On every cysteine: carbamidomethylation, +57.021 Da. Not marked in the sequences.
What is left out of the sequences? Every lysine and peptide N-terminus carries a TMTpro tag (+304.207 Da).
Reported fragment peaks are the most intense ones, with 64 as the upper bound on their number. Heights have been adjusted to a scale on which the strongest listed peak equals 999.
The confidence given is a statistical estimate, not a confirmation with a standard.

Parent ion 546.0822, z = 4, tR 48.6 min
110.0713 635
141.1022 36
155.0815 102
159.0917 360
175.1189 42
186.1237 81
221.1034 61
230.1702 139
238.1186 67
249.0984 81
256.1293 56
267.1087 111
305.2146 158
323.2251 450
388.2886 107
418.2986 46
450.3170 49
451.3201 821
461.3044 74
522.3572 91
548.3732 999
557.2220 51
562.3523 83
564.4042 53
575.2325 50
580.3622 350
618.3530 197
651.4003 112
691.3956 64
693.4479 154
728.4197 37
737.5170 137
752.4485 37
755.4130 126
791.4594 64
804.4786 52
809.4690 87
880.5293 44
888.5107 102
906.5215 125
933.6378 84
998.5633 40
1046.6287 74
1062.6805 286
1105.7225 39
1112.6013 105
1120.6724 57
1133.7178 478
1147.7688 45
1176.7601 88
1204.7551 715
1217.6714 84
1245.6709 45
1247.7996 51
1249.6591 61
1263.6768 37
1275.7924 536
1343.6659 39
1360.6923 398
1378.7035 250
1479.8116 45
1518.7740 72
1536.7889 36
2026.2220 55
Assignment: KPVEAAAPGTAEK [almost certain, 99%]
Modifications: only the fixed ones
Chemical formula: C79[13C]21H168N18[15N]6O28
Calculated monoisotopic mass: 2180.2987 Da
Intensity explained: 44%
Backbone bonds with an ion: 11 of 12
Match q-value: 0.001
Taxon: Rattus norvegicus
Interpreted peaks:
| m/z | ion |
|---|---|
| 238.1186 | PGT-18 internal |
| 256.1293 | PGT internal |
| 305.2146 | tag ion |
| 451.3201 | y1 |
| 562.3523 | y2-18 |
| 580.3622 | y2 |
| 651.4003 | y3 |
| 737.5170 | b1 |
| 752.4485 | y4 |
| 791.4594 | y5-18 |
| 809.4690 | y5 |
| 888.5107 | y6-18 |
| 906.5215 | y6 |
| 933.6378 | b3 |
| 1062.6805 | b4 |
| 1105.7225 | a5 |
| 1133.7178 | b5 |
| 1176.7601 | a6 |
| 1204.7551 | b6 |
| 1247.7996 | a7 |
| 1275.7924 | b7 |

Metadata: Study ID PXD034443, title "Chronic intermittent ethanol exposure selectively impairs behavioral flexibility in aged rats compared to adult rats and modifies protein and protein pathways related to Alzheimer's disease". The specimen is from Rattus norvegicus. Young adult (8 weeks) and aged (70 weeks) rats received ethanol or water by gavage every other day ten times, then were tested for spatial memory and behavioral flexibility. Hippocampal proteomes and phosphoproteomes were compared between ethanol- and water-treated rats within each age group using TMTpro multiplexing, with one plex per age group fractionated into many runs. Conditions of this sample: material: hippocampus; time: young adult (8 weeks old at start); tmt mix: ethanol gavage and water gavage rats; fraction: 6. Digestion was done with trypsin. Acquired on Q Exactive HF.